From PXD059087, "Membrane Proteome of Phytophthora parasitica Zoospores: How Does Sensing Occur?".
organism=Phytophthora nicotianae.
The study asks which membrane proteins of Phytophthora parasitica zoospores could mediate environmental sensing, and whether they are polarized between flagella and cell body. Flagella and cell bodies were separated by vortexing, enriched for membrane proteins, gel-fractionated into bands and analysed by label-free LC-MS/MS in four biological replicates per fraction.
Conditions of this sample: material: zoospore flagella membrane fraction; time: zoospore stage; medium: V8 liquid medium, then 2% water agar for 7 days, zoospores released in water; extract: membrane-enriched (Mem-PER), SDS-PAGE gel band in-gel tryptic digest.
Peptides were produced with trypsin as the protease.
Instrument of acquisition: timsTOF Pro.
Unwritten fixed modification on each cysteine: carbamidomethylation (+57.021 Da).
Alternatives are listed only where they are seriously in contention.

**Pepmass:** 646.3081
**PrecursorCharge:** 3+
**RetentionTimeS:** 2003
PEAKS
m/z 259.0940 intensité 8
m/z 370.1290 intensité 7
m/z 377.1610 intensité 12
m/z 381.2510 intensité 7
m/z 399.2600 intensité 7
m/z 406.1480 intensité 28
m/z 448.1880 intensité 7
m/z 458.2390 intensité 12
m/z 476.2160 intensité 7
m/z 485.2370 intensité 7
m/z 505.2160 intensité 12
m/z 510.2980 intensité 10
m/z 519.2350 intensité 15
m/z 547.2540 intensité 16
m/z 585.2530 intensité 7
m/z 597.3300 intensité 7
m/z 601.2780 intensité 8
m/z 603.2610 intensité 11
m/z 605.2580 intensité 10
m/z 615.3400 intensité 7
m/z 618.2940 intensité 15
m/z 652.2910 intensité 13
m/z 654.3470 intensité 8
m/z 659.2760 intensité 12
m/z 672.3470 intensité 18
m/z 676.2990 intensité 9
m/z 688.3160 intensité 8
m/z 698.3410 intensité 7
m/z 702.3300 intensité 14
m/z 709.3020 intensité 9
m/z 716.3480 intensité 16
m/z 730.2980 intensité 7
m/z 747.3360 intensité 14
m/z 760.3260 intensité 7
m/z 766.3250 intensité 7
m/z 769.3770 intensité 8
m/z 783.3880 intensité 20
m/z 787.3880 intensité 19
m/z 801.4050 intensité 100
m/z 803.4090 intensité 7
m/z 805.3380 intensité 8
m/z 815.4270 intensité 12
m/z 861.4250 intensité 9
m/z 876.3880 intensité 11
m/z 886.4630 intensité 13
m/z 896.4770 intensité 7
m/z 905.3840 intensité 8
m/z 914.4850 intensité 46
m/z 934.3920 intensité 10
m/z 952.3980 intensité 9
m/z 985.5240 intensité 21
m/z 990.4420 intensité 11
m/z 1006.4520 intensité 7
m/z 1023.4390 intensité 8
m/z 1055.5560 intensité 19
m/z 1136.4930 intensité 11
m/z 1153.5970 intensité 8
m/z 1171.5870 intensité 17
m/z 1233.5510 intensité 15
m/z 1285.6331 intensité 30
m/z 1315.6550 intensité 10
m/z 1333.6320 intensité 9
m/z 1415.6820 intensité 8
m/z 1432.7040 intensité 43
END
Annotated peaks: 259.09 (y2-H2O); 381.25 (b4-H2O); 399.26 (b4); 406.15 (y3); 448.19 (ADNF internal); 476.22 (DNFV internal); 505.22 (y4); 510.30 (b5-H2O); 597.33 (b6-H2O); 615.34 (b6); 652.29 (y5); 654.35 (b7-H2O); 672.35 (b7); 766.33 (y6); 783.39 (b8-H2O); 801.41 (b8); 896.48 (b9-H2O); 914.49 (b9); 934.39 (y8-H2O); 952.40 (y8); 985.52 (b10); 1023.44 (y9); 1136.49 (y10); 1171.59 (b12); 1285.63 (b13); 1415.68 (b14-NH3); 1432.70 (b14)
Potential peptides:
* VVVTESGELAADNFVEEE [near certain]
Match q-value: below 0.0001
Taxon: Phytophthora nicotianae
Observed mass: 1935.902 Da
Order taken from the database: V1-T4, E5-S6, A11-D12